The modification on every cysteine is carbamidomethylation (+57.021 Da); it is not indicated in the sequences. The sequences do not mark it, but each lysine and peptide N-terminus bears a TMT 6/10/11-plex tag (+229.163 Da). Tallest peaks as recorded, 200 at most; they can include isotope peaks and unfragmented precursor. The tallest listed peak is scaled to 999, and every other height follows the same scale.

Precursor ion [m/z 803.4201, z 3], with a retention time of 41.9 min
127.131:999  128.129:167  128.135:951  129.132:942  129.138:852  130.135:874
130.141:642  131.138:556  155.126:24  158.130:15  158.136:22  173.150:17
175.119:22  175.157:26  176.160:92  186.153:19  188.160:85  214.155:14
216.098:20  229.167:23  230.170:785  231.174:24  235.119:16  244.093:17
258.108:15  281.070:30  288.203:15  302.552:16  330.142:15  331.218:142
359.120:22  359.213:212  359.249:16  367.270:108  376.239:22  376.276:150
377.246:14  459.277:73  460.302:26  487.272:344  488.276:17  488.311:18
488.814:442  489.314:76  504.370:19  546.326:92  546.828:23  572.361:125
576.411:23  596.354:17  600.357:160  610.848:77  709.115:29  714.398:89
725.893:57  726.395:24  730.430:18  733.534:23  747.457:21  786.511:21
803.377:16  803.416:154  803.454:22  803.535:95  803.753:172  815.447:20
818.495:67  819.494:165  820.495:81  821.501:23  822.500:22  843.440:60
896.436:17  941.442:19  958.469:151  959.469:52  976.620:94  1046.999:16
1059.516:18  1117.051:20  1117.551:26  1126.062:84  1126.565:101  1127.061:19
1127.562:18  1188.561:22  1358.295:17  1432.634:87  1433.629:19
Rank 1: EQINEDTEEDGGEKK (high, 99%)
Elemental formula: C92[13C]12H169N22[15N]3O39
Matched intensity: 87%
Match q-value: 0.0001
Measured neutral mass: 2407.238 Da
Fragment matches: 376.276: y1; 733.534: y2; 367.270: y2(2+); 460.302: y4(2+); 976.620: y5; 488.814: y5(2+); 546.326: y6(2+); 610.848: y7(2+); 725.893: y9(2+); 359.213: b1; 487.272: b2; 600.357: b3; 714.398: b4; 843.440: b5; 958.469: b6; 1059.516: b7; 1188.561: b8; 1432.634: b10; 359.249: y1-NH3; 896.436: y12-NH3(2+); 941.442: b6-NH3; 331.218: a1; 459.277: a2; 572.361: a3; 815.447: a5; 803.416: precursor(3+); 216.098: int. NE-CO; 244.093: int. NE; 359.120: int. NED; 230.170: whole tag; 127.131: reporter; 128.129: reporter; 128.135: reporter; 129.132: reporter; 129.138: reporter; 130.135: reporter; 130.141: reporter; 131.138: reporter; 231.174: whole tag iso1; 488.276: b2 iso1; 489.314: y5(2+) iso1; 546.828: y6(2+) iso1; 726.395: y9(2+) iso1; 803.753: precursor(3+) iso1; 959.469: b6 iso1; 1433.629: b10 iso1

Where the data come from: Sample organism: Mus musculus. The sample: material: liver. Proteins were digested with trypsin. Instrument used: Q Exactive HF.